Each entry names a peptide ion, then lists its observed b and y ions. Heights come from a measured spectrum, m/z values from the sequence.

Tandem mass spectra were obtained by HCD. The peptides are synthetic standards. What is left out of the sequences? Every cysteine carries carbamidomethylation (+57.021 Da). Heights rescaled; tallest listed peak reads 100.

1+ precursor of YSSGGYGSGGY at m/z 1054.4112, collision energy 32
peak 182.081 I=71 "y1"
peak 239.103 I=100 "y2"
peak 251.103 I=48 "b2"
peak 296.124 I=70 "y3"
peak 338.135 I=9 "b3"
peak 383.156 I=62 "y4"
peak 395.156 I=12 "b4"
peak 440.178 I=80 "y5"
peak 452.178 I=88 "b5"
peak 603.241 I=69 "y6"
peak 615.241 I=17 "b6"
peak 660.262 I=19 "y7"
peak 672.262 I=13 "b7"
peak 717.284 I=14 "y8"
peak 759.294 I=6 "b8"
peak 804.316 I=10 "y9"
peak 816.316 I=3 "b9"
peak 873.337 I=11 "b10"
peak 891.348 I=4 "y10"

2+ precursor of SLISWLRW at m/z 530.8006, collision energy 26
peak 201.123 I=54 "b2"
peak 205.097 I=5 "y1"
peak 314.207 I=12 "b3"
peak 330.684 I=1 "y4(2+)"
peak 361.198 I=7 "y2"
peak 374.200 I=1 "y5(2+)"
peak 401.239 I=5 "b4"
peak 428.756 I=1 "b7(2+)"
peak 430.742 I=15 "y6(2+)"
peak 474.282 I=13 "y3"
peak 487.285 I=1 "y7(2+)"
peak 587.319 I=1 "b5"
peak 660.362 I=26 "y4"
peak 700.403 I=1 "b6"
peak 747.394 I=100 "y5"
peak 856.504 I=8 "b7"
peak 860.478 I=67 "y6"

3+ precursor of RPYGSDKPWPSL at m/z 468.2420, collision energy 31
peak 132.102 I=61 "y1"
peak 219.134 I=17 "y2"
peak 254.161 I=36 "b2"
peak 316.187 I=21 "y3"
peak 417.224 I=18 "b3"
peak 451.230 I=21 "b8(2+)"
peak 474.246 I=21 "b4"
peak 544.270 I=100 "b9(2+)"
peak 561.278 I=9 "b5"
peak 592.796 I=6 "b10(2+)"
peak 636.312 I=9 "b11(2+)"
peak 676.305 I=83 "b6"
peak 804.400 I=49 "b7"
peak 901.453 I=7 "b8"

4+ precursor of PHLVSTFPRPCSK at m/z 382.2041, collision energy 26
peak 147.113 I=11 "y1"
peak 234.145 I=5 "y2"
peak 235.119 I=48 "b2"
peak 267.655 I=4 "b5(2+)"
peak 318.179 I=1 "b6(2+)"
peak 348.203 I=15 "b3"
peak 372.695 I=100 "y6(2+)"
peak 378.214 I=6 "b10(3+)"
peak 446.229 I=28 "y7(2+)"
peak 447.271 I=10 "b4"
peak 491.228 I=8 "y4"
peak 496.753 I=11 "y8(2+)"
peak 518.290 I=2 "b9(2+)"
peak 534.303 I=2 "b5"
peak 540.269 I=18 "y9(2+)"
peak 635.351 I=6 "b6"
peak 744.382 I=22 "y6"
peak 891.451 I=4 "y7"

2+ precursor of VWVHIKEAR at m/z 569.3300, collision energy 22
peak 175.119 I=11 "y1"
peak 246.156 I=91 "y2"
peak 286.155 I=71 "b2"
peak 375.199 I=12 "y3"
peak 377.222 I=43 "y6(2+)"
peak 385.223 I=11 "b3"
peak 426.756 I=100 "y7(2+)"
peak 503.294 I=40 "y4"
peak 519.796 I=45 "y8(2+)"
peak 522.282 I=31 "b4"
peak 616.378 I=39 "y5"
peak 635.366 I=28 "b5"
peak 753.437 I=75 "y6"
peak 763.461 I=9 "b6"
peak 852.505 I=48 "y7"
peak 892.504 I=47 "b7"

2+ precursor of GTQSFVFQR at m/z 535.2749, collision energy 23
peak 159.076 I=13 "b2"
peak 175.119 I=10 "y1"
peak 287.135 I=11 "b3"
peak 303.178 I=16 "y2"
peak 348.695 I=1 "y5(2+)"
peak 374.167 I=17 "b4"
peak 450.246 I=61 "y3"
peak 456.240 I=48 "y7(2+)"
peak 506.764 I=4 "y8(2+)"
peak 521.235 I=8 "b5"
peak 549.314 I=65 "y4"
peak 620.304 I=9 "b6"
peak 696.383 I=47 "y5"
peak 767.372 I=3 "b7"
peak 783.415 I=100 "y6"
peak 895.431 I=5 "b8"
peak 911.473 I=25 "y7"

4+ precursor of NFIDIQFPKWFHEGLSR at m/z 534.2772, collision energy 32
peak 175.119 I=17 "y1"
peak 262.119 I=25 "b2"
peak 262.151 I=5 "y2"
peak 349.683 I=9 "y6(2+)"
peak 375.203 I=7 "b3"
peak 432.257 I=33 "y4"
peak 490.230 I=5 "b4"
peak 516.257 I=23 "y8(2+)"
peak 548.960 I=18 "y13(3+)"
peak 561.299 I=34 "y5"
peak 580.304 I=19 "y9(2+)"
peak 587.291 I=71 "b14(3+)"
peak 587.302 I=71 "y14(3+)"
peak 624.986 I=30 "b15(3+)"
peak 624.997 I=30 "y15(3+)"
peak 628.830 I=100 "y10(2+)"
peak 698.358 I=21 "y6"
peak 702.365 I=77 "y11(2+)"
peak 766.394 I=24 "y12(2+)"
peak 822.936 I=22 "y13(2+)"
peak 845.426 I=21 "y7"
peak 880.433 I=40 "b14(2+)"
peak 880.449 I=40 "y14(2+)"
peak 1031.506 I=20 "y8"

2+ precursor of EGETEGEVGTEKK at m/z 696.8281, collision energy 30
peak 147.113 I=8 "y1"
peak 187.071 I=16 "b2"
peak 275.208 I=21 "y2"
peak 316.114 I=17 "b3"
peak 417.162 I=6 "b4"
peak 539.275 I=28 "y10(2+)"
peak 546.204 I=7 "b5"
peak 562.320 I=34 "y5"
peak 603.796 I=17 "y11(2+)"
peak 632.307 I=16 "y12(2+)"
peak 661.388 I=35 "y6"
peak 790.430 I=7 "y7"
peak 847.452 I=100 "y8"
peak 976.495 I=47 "y9"
peak 1077.542 I=44 "y10"

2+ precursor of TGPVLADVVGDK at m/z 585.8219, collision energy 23
peak 147.113 I=2 "y1"
peak 159.076 I=4 "b2"
peak 256.129 I=5 "b3"
peak 262.140 I=1 "y2"
peak 319.161 I=5 "y3"
peak 355.198 I=11 "b4"
peak 418.230 I=2 "y4"
peak 468.282 I=14 "b5"
peak 506.787 I=100 "y10(2+)"
peak 517.298 I=2 "y5"
peak 535.298 I=10 "y11(2+)"
peak 539.319 I=2 "b6"
peak 632.325 I=7 "y6"
peak 654.346 I=1 "b7"
peak 703.362 I=27 "y7"
peak 753.414 I=1 "b8"
peak 816.446 I=21 "y8"
peak 852.483 I=1 "b9"
peak 915.515 I=4 "y9"
peak 1012.567 I=2 "y10"
peak 1024.531 I=1 "b11"
peak 1069.589 I=1 "y11"

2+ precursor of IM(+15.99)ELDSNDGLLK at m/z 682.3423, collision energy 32
peak 147.113 I=35 "y1"
peak 260.197 I=20 "y2"
peak 261.127 I=70 "b2"
peak 373.281 I=6 "y3"
peak 390.169 I=73 "b3"
peak 430.302 I=47 "y4"
peak 487.761 I=3 "y9(2+)"
peak 503.253 I=3 "b4"
peak 545.329 I=24 "y5"
peak 618.280 I=3 "b5"
peak 625.800 I=15 "y11(2+)"
peak 659.372 I=12 "y6"
peak 746.404 I=43 "y7"
peak 861.431 I=81 "y8"
peak 974.515 I=56 "y9"
peak 1103.558 I=100 "y10"
peak 1250.593 I=9 "y11"

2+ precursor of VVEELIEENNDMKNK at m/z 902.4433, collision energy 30
peak 147.113 I=33 "y1"
peak 199.144 I=56 "b2"
peak 261.156 I=15 "y2"
peak 328.187 I=12 "b3"
peak 389.251 I=10 "y3"
peak 457.229 I=52 "b4"
peak 520.291 I=13 "y4"
peak 570.313 I=30 "b5"
peak 674.332 I=12 "y11(2+)"
peak 738.854 I=12 "y12(2+)"
peak 803.375 I=44 "y13(2+)"
peak 863.404 I=15 "y7"
peak 992.447 I=30 "y8"
peak 1121.489 I=100 "y9"
peak 1234.573 I=78 "y10"
peak 1347.657 I=32 "y11"
peak 1476.700 I=9 "y12"
peak 1605.742 I=29 "y13"